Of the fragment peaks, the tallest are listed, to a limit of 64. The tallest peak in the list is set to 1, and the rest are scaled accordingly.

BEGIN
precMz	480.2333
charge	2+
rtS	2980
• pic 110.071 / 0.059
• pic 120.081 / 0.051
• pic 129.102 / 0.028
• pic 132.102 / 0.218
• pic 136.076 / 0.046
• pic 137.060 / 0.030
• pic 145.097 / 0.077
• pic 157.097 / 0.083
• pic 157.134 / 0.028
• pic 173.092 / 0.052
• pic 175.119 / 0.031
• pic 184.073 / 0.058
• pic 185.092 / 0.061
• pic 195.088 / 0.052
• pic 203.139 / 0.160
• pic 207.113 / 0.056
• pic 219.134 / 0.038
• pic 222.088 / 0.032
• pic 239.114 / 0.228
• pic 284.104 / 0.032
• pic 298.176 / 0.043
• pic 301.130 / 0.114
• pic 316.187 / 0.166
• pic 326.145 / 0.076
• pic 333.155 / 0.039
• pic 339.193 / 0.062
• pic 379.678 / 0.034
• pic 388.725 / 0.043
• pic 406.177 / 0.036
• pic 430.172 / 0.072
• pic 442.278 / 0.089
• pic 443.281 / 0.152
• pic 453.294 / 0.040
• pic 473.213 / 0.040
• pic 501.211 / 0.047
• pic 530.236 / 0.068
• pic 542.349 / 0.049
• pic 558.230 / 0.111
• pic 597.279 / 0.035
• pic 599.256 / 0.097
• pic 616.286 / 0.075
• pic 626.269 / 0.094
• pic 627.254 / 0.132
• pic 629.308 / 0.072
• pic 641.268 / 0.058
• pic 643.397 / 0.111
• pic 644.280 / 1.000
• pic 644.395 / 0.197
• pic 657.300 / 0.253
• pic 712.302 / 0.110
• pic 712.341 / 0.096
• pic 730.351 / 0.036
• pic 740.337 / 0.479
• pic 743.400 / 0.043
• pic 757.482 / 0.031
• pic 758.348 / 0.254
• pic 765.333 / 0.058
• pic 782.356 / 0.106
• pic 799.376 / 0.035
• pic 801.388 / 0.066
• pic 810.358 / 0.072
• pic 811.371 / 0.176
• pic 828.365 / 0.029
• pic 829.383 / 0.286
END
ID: THSFGNPSI (99%)
Modifications: none
Formula: C42H62N12O14
Calculated mass: 958.4508 Da
Share of listed intensity explained: 36%
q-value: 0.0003
From protein: Lipoma-preferred partner (LPP, Q93052)
Location: 26-34
Marked peaks: 132.102 [y1], 219.134 [y2], 316.187 [y3], 239.114 [b2], 326.145 [b3], 473.213 [b4], 530.236 [b5], 644.280 [b6], 828.365 [b8], 298.176 [y3-18], 626.269 [b6-18], 627.254 [b6-17], 810.358 [b8-18], 406.177 [b8-17^2], 616.286 [a6], 110.071 [imm. H], 120.081 [imm. F]

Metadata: The biological source of the sample is Homo sapiens. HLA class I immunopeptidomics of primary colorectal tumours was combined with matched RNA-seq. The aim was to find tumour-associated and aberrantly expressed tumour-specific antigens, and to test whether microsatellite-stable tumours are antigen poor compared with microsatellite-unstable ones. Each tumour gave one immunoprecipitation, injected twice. Sample conditions: material: primary tumor tissue (colon); clinical group: colorectal adenocarcinoma; extract: HLA class I peptides (W6/32 immunoprecipitation). Prep note: protease digestion skipped. Instrument used: Orbitrap Ascend.